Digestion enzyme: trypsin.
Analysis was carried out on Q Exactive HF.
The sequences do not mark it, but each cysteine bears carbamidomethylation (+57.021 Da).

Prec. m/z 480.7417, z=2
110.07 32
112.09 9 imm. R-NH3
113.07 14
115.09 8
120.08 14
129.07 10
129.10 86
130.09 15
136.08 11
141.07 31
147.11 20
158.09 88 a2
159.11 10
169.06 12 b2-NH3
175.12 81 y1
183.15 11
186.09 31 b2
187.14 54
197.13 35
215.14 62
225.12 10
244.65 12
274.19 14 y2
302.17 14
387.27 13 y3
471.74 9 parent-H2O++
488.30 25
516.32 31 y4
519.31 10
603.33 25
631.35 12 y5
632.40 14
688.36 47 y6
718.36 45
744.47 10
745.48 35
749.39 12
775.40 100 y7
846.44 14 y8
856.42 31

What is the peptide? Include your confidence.
NASGDELVR
Estimated confidence: 0.99

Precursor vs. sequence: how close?
The error is +1.7 ppm, given a calculated m/z of 480.7409.